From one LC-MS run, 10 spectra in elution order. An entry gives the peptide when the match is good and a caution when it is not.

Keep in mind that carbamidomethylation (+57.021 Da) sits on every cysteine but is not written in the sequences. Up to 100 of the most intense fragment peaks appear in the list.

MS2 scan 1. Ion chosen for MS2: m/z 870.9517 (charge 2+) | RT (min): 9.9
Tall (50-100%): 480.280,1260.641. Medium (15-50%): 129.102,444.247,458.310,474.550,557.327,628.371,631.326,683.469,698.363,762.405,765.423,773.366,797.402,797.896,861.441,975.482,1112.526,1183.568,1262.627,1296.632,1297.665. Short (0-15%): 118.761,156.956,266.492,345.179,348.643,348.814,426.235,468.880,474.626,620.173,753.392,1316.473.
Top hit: TDKVIAHDEAGKQEAK isolated at M+1 - highly likely
Theoretical neutral mass: 1738.8850 Da
Cleavages seen: 7 of 15
Organism: Marchantia polymorpha
Annotated peaks: 129.102: y_1-18, 345.179: b_3, 426.235: b_4-18, 444.247: b_4, 557.327: b_5, 628.371: b_6, 698.363: y_13^2, 762.405: y_14^2, 765.423: b_7, 797.402: b_15^2, 797.896: b_15^2 isotope, 861.441: p-18^2, 975.482: y_9, 1112.526: y_10, 1183.568: y_11, 1296.632: y_12

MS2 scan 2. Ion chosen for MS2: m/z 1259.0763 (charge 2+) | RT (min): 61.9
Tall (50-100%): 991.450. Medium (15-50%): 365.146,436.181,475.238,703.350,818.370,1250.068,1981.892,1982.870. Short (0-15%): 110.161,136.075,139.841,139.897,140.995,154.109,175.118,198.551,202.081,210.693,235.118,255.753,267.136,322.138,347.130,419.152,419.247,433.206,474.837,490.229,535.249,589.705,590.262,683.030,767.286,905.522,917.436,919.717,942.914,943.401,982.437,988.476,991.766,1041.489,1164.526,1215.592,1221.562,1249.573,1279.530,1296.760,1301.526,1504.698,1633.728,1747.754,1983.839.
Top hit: NSYAVPHNESSDQVAVDIDYHR isolated at M+1 - almost certain
Theoretical neutral mass: 2515.1364 Da
Cleavages seen: 16 of 21
Organism: Marchantia polymorpha
Annotated peaks: 136.075: Imm-Y, 175.118: y_1, 202.081: b_2, 235.118: PH internal, 322.138: SYA internal, 347.130: b_3-18, 365.146: b_3, 419.152: b_4-17, 436.181: b_4, 475.238: y_3, 535.249: b_5, 590.262: y_4, 703.350: y_5, 818.370: y_6, 917.436: y_7, 942.914: y_16^2, 982.437: y_17-18^2, 988.476: y_8, 991.450: y_17^2, 1215.592: y_10, 1249.573: p-18^2, 1250.068: p-17^2, 1301.526: b_12, 1504.698: y_13, 1633.728: y_14, 1747.754: y_15, 1981.892: y_17

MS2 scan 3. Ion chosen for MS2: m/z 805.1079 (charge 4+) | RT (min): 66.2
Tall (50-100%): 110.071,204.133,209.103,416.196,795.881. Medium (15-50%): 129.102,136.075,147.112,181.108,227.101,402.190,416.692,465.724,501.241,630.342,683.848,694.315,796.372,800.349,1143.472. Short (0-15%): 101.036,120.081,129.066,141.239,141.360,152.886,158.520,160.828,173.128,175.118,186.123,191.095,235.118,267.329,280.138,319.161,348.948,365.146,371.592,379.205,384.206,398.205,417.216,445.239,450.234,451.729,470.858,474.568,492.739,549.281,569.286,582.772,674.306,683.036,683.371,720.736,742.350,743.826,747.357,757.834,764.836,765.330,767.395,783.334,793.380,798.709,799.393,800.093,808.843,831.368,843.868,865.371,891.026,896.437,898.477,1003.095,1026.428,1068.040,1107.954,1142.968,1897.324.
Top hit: HAAVAEDHVAYSN(+0.98)YAEDCDTVEHTLPDGK isolated at M+2 - highly likely
Theoretical neutral mass: 3214.3786 Da
Cleavages seen: 16 of 28
Annotated peaks: 110.071: Imm-H, 129.102: y_1-18, 136.075: Imm-Y, 147.112: y_1, 181.108: a_2, 186.123: y_2-18, 191.095: b_2-18, 204.133: y_2, 209.103: b_2, 280.138: b_3, 319.161: y_3, 379.205: b_4, 384.206: y_7^2, 398.205: y_4-18, 416.196: b_8^2, 465.724: b_9^2, 501.241: b_10^2, 582.772: b_11^2, 630.342: y_6, 694.315: b_7, 743.826: y_13^2, 765.330: b_14^2, 767.395: y_7, 800.093: p-18^4, 800.349: p-17^4, 831.368: b_8, 843.868: y_15^2, 865.371: b_16^2, 896.437: y_8, 1003.095: y_27^3, 1026.428: y_18^2, 1107.954: y_19^2, 1143.472: y_20^2

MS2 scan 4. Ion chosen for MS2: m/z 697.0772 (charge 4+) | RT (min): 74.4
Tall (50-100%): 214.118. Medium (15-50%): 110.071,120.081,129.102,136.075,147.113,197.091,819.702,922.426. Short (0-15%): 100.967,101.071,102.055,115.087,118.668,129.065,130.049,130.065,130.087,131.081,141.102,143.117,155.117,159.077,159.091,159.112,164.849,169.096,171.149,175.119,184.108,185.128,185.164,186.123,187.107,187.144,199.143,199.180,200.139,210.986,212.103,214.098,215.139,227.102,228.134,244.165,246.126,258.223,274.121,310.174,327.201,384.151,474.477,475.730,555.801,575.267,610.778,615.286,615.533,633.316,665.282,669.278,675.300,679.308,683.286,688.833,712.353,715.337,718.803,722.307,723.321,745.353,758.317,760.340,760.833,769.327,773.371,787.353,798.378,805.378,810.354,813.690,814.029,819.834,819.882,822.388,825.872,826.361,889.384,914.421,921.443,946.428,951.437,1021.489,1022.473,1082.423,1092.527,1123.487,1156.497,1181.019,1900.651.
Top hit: VNLPN(+0.98)GDMVGHTGDFHATVVGCATADK isolated at M+1 - about even; else VNLPNGDMVGHTGDFHATVVGCATADK isolated at M+2 - less likely
A deamidated peptide is hard to tell from a heavier isotope of the unmodified one.
Annotated peaks for the first candidate: 110.071: Imm-H, 120.081: Imm-F, 129.102: y_1-18, 130.087: y_1-17, 147.113: y_1, 186.123: a_2, 197.091: b_2-17, 214.118: b_2, 310.174: b_3-17, 327.201: b_3, 615.286: y_18^3, 665.282: y_6, 688.833: y_13^2, 722.307: y_7, 769.327: b_15-18^2, 922.426: y_18^2, 1021.489: y_10, 1092.527: y_11, 1123.487: y_22^2, 1181.019: y_23^2

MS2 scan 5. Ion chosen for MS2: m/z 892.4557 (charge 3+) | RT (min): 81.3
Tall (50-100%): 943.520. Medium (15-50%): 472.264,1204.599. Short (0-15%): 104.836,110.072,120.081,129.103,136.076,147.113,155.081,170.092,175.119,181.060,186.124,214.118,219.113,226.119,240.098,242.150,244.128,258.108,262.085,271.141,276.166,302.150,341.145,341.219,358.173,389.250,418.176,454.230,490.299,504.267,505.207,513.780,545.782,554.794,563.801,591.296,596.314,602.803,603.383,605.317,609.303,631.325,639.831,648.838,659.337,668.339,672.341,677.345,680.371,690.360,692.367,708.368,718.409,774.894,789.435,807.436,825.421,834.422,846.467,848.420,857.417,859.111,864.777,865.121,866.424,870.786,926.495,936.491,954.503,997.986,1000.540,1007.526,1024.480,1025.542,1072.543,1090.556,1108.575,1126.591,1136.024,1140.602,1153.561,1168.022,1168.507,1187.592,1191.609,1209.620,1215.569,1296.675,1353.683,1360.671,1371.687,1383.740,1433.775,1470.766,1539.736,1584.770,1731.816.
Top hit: EQITHVVFATTSGVNM(+15.99)PGADLTLTR isolated at M+1 - almost certain
Theoretical neutral mass: 2673.3432 Da
Cleavages seen: 18 of 24
Organism: Marchantia polymorpha
Annotated peaks: 110.072: Imm-H, 120.081: Imm-F, 155.081: PG internal, 175.119: y_1, 186.124: y_3-18^2, 214.118: VN internal, 219.113: FA internal, 226.119: PGA internal, 240.098: b_2-18, 242.150: QI internal, 244.128: SGV internal, 258.108: b_2, 262.085: NM(+15.99) internal, 271.141: GVN internal, 276.166: y_2, 341.145: PGAD internal, 358.173: SGVN internal, 389.250: y_3, 418.176: GVNM(+15.99) internal, 454.230: b_4-18, 472.264: y_9^2, 490.299: y_4, 504.267: b_9-18^2, 513.780: y_10-64^2, 545.782: y_10^2, 554.794: b_10-18^2, 563.801: b_10^2, 602.803: y_11^2, 603.383: y_5, 605.317: b_11-18^2, 609.303: b_5, 648.838: b_12-18^2, 672.341: y_13-17^2, 677.345: b_13-18^2, 680.371: a_6, 690.360: b_6-18, 708.368: b_6, 718.409: y_6, 774.894: y_15^2, 807.436: b_7, 846.467: y_8, 857.417: b_16-18^2, 866.424: b_16^2, 870.786: p-64^3, 926.495: y_9-17, 936.491: b_8-18, 943.520: y_9, 954.503: b_8, 1007.526: b_9-18, 1025.542: b_9, 1072.543: y_10-18, 1090.556: y_10, 1108.575: b_10-18, 1126.591: b_10, 1140.602: y_11-64, 1204.599: y_11, 1209.620: b_11-18, 1353.683: b_13-18, 1371.687: b_13, 1470.766: b_14

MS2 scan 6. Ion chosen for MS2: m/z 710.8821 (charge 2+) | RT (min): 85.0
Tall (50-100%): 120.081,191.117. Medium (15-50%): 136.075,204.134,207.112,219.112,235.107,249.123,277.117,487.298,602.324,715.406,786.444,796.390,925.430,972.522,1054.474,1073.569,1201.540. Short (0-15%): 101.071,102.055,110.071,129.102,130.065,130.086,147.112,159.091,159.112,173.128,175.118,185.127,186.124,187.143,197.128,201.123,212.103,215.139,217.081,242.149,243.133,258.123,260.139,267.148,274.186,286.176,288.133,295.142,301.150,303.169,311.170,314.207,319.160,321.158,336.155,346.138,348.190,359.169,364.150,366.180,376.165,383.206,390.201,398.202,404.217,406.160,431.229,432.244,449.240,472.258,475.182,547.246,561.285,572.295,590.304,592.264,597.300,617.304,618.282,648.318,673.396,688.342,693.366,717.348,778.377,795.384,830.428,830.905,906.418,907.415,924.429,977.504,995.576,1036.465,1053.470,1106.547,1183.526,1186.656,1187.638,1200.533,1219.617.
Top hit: YALTWALN(+0.98)NVVR - almost certain
Theoretical neutral mass: 1419.7510 Da
Cleavages seen: 9 of 11
Organism: Marchantia polymorpha
Annotated peaks: 136.075: Imm-Y, 159.091: Imm-W, 175.118: y_1, 207.112: a_2, 235.107: b_2, 274.186: y_2, 286.176: ALT internal, 348.190: b_3, 359.169: TWA internal, 431.229: b_4-18, 449.240: b_4, 487.298: y_4, 602.324: y_5, 617.304: b_5-18, 688.342: b_6-18, 715.406: y_6, 786.444: y_7, 972.522: y_8, 1073.569: y_9, 1186.656: y_10

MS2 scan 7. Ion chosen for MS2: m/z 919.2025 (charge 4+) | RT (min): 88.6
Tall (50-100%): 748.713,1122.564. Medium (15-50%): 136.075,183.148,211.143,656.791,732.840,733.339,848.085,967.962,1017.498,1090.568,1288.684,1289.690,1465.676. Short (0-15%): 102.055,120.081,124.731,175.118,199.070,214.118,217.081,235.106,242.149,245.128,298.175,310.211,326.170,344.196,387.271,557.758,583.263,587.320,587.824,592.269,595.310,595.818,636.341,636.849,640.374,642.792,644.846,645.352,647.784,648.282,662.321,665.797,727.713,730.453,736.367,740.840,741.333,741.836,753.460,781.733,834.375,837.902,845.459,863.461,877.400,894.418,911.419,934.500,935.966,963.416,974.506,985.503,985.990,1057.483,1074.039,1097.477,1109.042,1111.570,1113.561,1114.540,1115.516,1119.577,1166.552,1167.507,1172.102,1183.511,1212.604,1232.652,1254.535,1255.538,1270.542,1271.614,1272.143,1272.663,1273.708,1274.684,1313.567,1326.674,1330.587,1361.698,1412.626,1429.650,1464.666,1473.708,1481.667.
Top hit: QIEHLN(+0.98)GTYGSEVPLVLM(+15.99)NSFNTHEDTLEIVR isolated at M+1 - highly likely
Theoretical neutral mass: 3671.7777 Da
Cleavages seen: 21 of 31
Organism: Marchantia polymorpha
Annotated peaks: 102.055: Imm-E, 120.081: Imm-F, 136.075: Imm-Y, 175.118: y_1, 183.148: PL-28 internal, 199.070: SE-18 internal, 211.143: PL internal, 217.081: SE internal, 235.106: SF internal, 242.149: b_2, 310.211: VPL internal, 326.170: EVP internal, 387.271: y_3, 557.758: b_10^2, 592.269: b_11-18^2, 656.791: b_12-18^2, 665.797: b_12^2, 730.453: y_6, 736.367: b_6, 748.713: y_19^3, 781.733: y_20^3, 837.902: y_14^2, 845.459: y_7, 877.400: b_8-17, 894.418: b_8, 911.419: y_15^2, 935.966: y_16-64^2, 967.962: y_16^2, 974.506: y_8, 985.503: y_17-64^2, 1017.498: y_17^2, 1057.483: b_9, 1074.039: y_18^2, 1090.568: y_19-64^2, 1097.477: b_10-17, 1111.570: y_9, 1113.561: y_19-18^2, 1122.564: y_19^2, 1172.102: y_20^2, 1212.604: y_10, 1271.614: y_22-17^2, 1313.567: b_12-17, 1326.674: y_11, 1330.587: b_12, 1412.626: b_13-17, 1429.650: b_13, 1473.708: y_12

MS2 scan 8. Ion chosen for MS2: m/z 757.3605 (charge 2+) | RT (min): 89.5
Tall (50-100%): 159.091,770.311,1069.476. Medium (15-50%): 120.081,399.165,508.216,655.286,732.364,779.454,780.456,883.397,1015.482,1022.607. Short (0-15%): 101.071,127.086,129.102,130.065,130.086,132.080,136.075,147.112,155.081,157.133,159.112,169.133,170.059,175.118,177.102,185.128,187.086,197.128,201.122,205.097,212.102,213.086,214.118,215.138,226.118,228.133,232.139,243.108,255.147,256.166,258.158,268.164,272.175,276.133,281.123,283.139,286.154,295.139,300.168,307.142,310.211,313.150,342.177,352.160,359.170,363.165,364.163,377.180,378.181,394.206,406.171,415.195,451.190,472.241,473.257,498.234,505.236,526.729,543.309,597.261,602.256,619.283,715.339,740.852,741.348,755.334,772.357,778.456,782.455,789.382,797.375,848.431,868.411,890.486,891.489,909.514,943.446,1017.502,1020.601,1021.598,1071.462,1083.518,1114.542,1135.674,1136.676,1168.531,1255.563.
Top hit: DPWVFASLSYDGR isolated at M+1 - highly likely
Theoretical neutral mass: 1511.7045 Da
Cleavages seen: 8 of 12
Annotated peaks: 120.081: Imm-F, 136.075: Imm-Y, 159.091: Imm-W, 175.118: y_1, 213.086: b_2, 232.139: y_2, 399.165: b_3, 498.234: b_4, 597.261: y_5, 797.375: y_7, 868.411: y_8, 1015.482: y_9, 1114.542: y_10

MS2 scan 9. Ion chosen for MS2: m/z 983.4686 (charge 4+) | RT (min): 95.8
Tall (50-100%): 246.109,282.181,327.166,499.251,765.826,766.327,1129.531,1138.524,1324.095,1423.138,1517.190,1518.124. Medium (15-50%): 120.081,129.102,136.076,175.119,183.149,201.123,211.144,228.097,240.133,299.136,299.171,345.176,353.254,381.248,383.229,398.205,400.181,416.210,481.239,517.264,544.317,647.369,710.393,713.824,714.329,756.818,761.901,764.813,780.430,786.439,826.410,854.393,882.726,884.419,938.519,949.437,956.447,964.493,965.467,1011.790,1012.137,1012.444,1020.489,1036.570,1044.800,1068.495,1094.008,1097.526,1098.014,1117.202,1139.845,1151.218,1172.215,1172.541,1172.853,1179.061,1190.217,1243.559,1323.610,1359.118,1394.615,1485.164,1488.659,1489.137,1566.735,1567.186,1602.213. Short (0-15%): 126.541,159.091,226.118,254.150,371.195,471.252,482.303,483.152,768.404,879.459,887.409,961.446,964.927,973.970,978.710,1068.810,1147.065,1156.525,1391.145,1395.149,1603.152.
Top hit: SGTVATPLAVGMGAACEVAM(+15.99)QEMENDEKHILELQQR isolated at M+1 - highly likely
Theoretical neutral mass: 3928.8427 Da
Cleavages seen: 24 of 35
Annotated peaks: 175.119: y_1, 183.149: PL-28 internal, 201.123: TV internal, 211.144: PL internal, 228.097: b_3-18, 246.109: b_3, 282.181: PLA internal, 327.166: b_4-18, 345.176: b_4, 381.248: PLAV internal, 383.229: ATPL internal, 398.205: b_5-18, 416.210: b_5, 499.251: b_6-18, 517.264: b_6, 544.317: y_4, 647.369: y_10^2, 761.901: y_12^2, 780.430: b_9-18, 786.439: y_6, 826.410: y_13^2, 882.726: y_21^3, 956.447: y_15^2, 978.710: p-18^4, 1011.790: y_26^3, 1020.489: y_16^2, 1036.570: y_8, 1044.800: y_27^3, 1068.495: y_28^3, 1094.008: y_17^2, 1097.526: y_18-64^2, 1129.531: y_18^2, 1138.524: y_30^3, 1147.065: y_19-64^2, 1172.215: y_31^3, 1172.541: y_31^3 isotope, 1179.061: y_19^2, 1323.610: y_21^2, 1359.118: y_22^2, 1391.145: y_24-64^2, 1394.615: y_23^2, 1423.138: y_24^2, 1488.659: y_25^2, 1517.190: y_26^2, 1566.735: y_27^2, 1602.213: y_28^2

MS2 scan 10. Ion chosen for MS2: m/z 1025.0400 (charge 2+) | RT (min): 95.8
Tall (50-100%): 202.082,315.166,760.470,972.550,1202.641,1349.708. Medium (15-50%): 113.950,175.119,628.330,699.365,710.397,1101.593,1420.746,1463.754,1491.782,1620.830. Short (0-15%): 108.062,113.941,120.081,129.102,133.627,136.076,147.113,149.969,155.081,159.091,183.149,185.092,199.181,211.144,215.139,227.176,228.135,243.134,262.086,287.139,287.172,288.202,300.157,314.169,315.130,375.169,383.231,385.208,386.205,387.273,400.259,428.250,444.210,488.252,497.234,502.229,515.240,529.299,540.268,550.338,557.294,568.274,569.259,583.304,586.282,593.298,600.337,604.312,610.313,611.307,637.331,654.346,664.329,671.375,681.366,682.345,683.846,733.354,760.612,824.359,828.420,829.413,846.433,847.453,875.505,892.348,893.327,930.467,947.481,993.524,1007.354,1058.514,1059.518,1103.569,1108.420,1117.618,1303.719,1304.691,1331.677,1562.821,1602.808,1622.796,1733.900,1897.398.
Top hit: SNIIEAAFTEPDPIYVLR isolated at M+1 - almost certain
Theoretical neutral mass: 2047.0626 Da
Cleavages seen: 15 of 17
Organism: Marchantia polymorpha
Annotated peaks: 120.081: Imm-F, 136.076: Imm-Y, 175.119: y_1, 183.149: PI-28 internal, 199.181: II-28 internal, 202.082: b_2, 211.144: PI internal, 215.139: IE-28 internal, 227.176: II internal, 228.135: NI internal, 243.134: IE internal, 287.172: a_3, 288.202: y_2, 314.169: IEA internal, 315.166: b_3, 385.208: IEAA internal, 387.273: y_3, 428.250: b_4, 529.299: a_5, 540.268: b_5-17, 550.338: y_4, 557.294: b_5, 600.337: a_6, 610.313: b_6-18, 611.307: b_6-17, 628.330: b_6, 671.375: a_7, 682.345: b_7-17, 699.365: b_7, 760.470: y_6, 828.420: b_8-18, 829.413: b_8-17, 846.433: b_8, 875.505: y_7, 947.481: b_9, 972.550: y_8, 1058.514: b_10-18, 1059.518: b_10-18 isotope, 1101.593: y_9, 1202.641: y_10, 1349.708: y_11, 1420.746: y_12, 1491.782: y_13, 1602.808: y_14-18, 1620.830: y_14, 1733.900: y_15

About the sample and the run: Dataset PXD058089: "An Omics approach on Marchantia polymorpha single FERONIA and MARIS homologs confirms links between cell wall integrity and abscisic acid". Sample organism: Marchantia polymorpha. Sample conditions: run type: fraction series; material: thallus with rhizoids; pooled conditions: Tak-1, Tak-2, Mpfer-1, Mpmri-1; extract: strong cation exchange fractionation; fraction: SCX fraction 8. Protein cleavage by trypsin. Mass spectrometer Q Exactive Plus, fragmentation HCD.